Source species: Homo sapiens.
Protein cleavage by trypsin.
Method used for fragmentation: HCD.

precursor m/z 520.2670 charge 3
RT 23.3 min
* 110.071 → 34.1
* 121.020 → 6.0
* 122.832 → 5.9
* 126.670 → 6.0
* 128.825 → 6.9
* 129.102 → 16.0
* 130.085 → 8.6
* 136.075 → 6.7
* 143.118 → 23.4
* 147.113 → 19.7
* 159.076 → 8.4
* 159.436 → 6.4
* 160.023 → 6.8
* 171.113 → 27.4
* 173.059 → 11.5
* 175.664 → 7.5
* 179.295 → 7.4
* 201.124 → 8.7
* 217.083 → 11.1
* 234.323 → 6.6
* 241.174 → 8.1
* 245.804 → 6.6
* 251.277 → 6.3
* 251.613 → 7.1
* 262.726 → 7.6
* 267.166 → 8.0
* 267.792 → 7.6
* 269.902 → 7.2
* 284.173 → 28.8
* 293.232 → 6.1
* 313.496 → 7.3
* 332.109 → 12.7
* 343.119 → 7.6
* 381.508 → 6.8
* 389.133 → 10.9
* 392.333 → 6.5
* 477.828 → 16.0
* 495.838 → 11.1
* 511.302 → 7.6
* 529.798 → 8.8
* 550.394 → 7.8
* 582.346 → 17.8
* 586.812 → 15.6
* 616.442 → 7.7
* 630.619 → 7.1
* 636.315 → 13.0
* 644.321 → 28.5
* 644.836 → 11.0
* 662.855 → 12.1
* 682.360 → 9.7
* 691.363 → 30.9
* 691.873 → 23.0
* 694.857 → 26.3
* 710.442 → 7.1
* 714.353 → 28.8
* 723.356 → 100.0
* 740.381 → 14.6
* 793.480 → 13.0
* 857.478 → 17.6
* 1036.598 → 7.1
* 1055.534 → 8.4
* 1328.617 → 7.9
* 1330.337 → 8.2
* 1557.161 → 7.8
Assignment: LGTDDTVM(+15.99)KANLHK [0.99]
Elemental formula: C65H111N19O23S
Mass error: -1.9 ppm
Intensity explained: 59%
Protein: Secretagogin (SCGN, O76038)
Protein positions: 48-61
Order not shown by the fragments: D5-V7, N11-L12
Marked peaks:
* 110.071 → 34.1 [immonium H]
* 121.020 → 6.0 [unassigned]
* 122.832 → 5.9 [unassigned]
* 126.670 → 6.0 [unassigned]
* 128.825 → 6.9 [unassigned]
* 129.102 → 16.0 [y1-H2O]
* 130.085 → 8.6 [y1-NH3]
* 136.075 → 6.7 [unassigned]
* 143.118 → 23.4 [a2]
* 147.113 → 19.7 [y1]
* 159.076 → 8.4 [int. GT]
* 159.436 → 6.4 [unassigned]
* 160.023 → 6.8 [unassigned]
* 171.113 → 27.4 [b2]
* 173.059 → 11.5 [unassigned]
* 175.664 → 7.5 [unassigned]
* 179.295 → 7.4 [unassigned]
* 201.124 → 8.7 [int. TV]
* 217.083 → 11.1 [int. TD]
* 234.323 → 6.6 [unassigned]
* 241.174 → 8.1 [unassigned]
* 245.804 → 6.6 [unassigned]
* 251.277 → 6.3 [unassigned]
* 251.613 → 7.1 [unassigned]
* 262.726 → 7.6 [unassigned]
* 267.166 → 8.0 [unassigned]
* 267.792 → 7.6 [unassigned]
* 269.902 → 7.2 [unassigned]
* 284.173 → 28.8 [y2]
* 293.232 → 6.1 [unassigned]
* 313.496 → 7.3 [unassigned]
* 332.109 → 12.7 [int. TDD]
* 343.119 → 7.6 [unassigned]
* 381.508 → 6.8 [unassigned]
* 389.133 → 10.9 [int. GTDD]
* 392.333 → 6.5 [unassigned]
* 477.828 → 16.0 [unassigned]
* 495.838 → 11.1 [unassigned]
* 511.302 → 7.6 [y4]
* 529.798 → 8.8 [unassigned]
* 550.394 → 7.8 [unassigned]
* 582.346 → 17.8 [y5]
* 586.812 → 15.6 [y10 2+]
* 616.442 → 7.7 [unassigned]
* 630.619 → 7.1 [unassigned]
* 636.315 → 13.0 [unassigned]
* 644.321 → 28.5 [y11 2+]
* 644.836 → 11.0 [unassigned]
* 662.855 → 12.1 [y12-CH4SO 2+]
* 682.360 → 9.7 [unassigned]
* 691.363 → 30.9 [y13-CH4SO 2+]
* 691.873 → 23.0 [unassigned]
* 694.857 → 26.3 [y12 2+]
* 710.442 → 7.1 [y6]
* 714.353 → 28.8 [y13-H2O 2+]
* 723.356 → 100.0 [y13 2+]
* 740.381 → 14.6 [unassigned]
* 793.480 → 13.0 [unassigned]
* 857.478 → 17.6 [y7]
* 1036.598 → 7.1 [unassigned]
* 1055.534 → 8.4 [unassigned]
* 1328.617 → 7.9 [unassigned]
* 1330.337 → 8.2 [unassigned]
* 1557.161 → 7.8 [unassigned]